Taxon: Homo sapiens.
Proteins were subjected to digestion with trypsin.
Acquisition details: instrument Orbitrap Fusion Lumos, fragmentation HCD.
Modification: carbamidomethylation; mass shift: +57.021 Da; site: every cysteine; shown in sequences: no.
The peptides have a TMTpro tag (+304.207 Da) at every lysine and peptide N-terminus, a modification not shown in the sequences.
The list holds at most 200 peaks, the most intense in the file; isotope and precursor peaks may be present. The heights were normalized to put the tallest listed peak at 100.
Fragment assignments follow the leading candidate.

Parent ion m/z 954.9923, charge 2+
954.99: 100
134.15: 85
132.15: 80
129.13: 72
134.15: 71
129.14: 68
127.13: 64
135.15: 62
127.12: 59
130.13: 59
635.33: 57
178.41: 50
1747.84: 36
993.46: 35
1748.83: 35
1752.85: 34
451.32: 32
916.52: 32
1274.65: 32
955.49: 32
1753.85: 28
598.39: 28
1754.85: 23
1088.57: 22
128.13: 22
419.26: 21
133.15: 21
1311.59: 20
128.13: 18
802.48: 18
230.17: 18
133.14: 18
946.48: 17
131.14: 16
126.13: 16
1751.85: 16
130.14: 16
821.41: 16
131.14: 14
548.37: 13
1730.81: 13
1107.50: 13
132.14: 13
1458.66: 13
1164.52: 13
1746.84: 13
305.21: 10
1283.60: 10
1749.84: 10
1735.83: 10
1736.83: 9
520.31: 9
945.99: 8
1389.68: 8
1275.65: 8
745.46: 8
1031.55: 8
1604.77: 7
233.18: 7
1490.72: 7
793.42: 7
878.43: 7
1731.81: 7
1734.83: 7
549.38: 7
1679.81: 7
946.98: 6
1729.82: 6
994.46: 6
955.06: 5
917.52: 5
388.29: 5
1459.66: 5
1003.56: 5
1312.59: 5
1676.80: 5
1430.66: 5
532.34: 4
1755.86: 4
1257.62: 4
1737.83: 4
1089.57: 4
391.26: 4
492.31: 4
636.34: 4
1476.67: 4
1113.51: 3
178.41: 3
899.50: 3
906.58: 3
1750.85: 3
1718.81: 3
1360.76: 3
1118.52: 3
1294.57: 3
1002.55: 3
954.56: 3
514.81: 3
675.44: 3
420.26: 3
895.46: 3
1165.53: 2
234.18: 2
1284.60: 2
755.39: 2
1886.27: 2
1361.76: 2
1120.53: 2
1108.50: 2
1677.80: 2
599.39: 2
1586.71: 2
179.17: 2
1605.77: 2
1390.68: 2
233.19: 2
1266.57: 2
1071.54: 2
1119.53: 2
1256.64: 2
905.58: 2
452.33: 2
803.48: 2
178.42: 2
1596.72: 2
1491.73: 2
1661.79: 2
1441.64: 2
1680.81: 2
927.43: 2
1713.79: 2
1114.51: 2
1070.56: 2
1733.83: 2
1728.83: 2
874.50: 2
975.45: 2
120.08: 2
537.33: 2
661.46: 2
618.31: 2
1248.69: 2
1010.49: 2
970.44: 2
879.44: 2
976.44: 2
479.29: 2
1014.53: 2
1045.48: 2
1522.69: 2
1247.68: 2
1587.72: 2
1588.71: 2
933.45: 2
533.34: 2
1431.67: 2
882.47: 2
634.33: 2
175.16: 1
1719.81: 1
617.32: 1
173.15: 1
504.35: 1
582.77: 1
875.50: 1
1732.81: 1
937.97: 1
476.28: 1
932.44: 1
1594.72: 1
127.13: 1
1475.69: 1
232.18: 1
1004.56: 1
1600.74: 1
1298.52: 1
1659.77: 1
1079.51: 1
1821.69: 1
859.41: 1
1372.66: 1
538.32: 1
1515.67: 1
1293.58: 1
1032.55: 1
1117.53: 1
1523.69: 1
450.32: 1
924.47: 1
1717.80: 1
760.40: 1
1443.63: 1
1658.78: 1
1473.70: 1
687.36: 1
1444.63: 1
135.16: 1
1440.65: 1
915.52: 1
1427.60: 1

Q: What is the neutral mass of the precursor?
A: Subtract 1.00728 from the m/z and multiply the result by 2: 1907.970 Da.

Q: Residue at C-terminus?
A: K, that is, lysine.

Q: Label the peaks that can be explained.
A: 954.99 precursor++, 134.15 reporter ion, 132.15 reporter ion, 129.13 reporter ion, 134.15 reporter ion, 129.14 reporter ion, 127.13 reporter ion, 135.15 reporter ion, 127.12 reporter ion, 130.13 reporter ion, 635.33 b3, 993.46 b6, 451.32 y1, 916.52 y5, 1274.65 y8, 955.49 precursor++ 13C, 598.39 y2, 1088.57 y7, 128.13 reporter ion, 419.26 b1, 133.15 reporter ion, 1311.59 b9, 128.13 reporter ion, 802.48 y4, 133.14 reporter ion, 946.48 precursor-NH3++, 131.14 reporter ion, 126.13 reporter ion, 130.14 reporter ion, 821.41 b4, 131.14 reporter ion, 1107.50 b7, 132.14 reporter ion, 1458.66 b10, 1164.52 b8, 305.21 cleaved tag, 1283.60 a9, 520.31 b2, 945.99 precursor-H2O++, 1389.68 y9, 1275.65 y8 13C, 745.46 y3, 1031.55 y6, 1490.72 y10, 793.42 a4, 878.43 b5, 946.98 precursor-NH3++ 13C, 994.46 b6 13C, 917.52 y5 13C, 1459.66 b10 13C, 1312.59 b9 13C, 1430.66 a10, 1257.62 y8-NH3, 1089.57 y7 13C, 391.26 a1, 492.31 a2, 636.34 b3 13C, 899.50 y5-NH3, 1294.57 b9-NH3, 420.26 b1 13C, 1165.53 b8 13C, 1284.60 a9 13C, 1108.50 b7 13C, 599.39 y2 13C, 1390.68 y9 13C, 1071.54 y7-NH3, 1256.64 y8-H2O, 452.33 y1 13C, 803.48 y4 13C, 1491.73 y10 13C, 1441.64 b10-NH3, 1070.56 y7-H2O, 975.45 b6-H2O, 120.08 Imm-F, 618.31 b3-NH3, 879.44 b5 13C, 976.44 b6-NH3, 1014.53 y6-NH3, 1431.67 a10 13C, 617.32 b3-H2O, 127.13 reporter ion, 1079.51 a7, 1372.66 y9-NH3, 1293.58 b9-H2O, 1032.55 y6 13C, 1473.70 y10-NH3, 135.16 reporter ion, 1440.65 b10-H2O

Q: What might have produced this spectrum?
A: NTDWGDNGFFK - firm

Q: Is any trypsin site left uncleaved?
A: None were missed.

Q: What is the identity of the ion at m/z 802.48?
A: mz=802.48; ion=y4; description=the last 4 residues (GFFK), charge 1+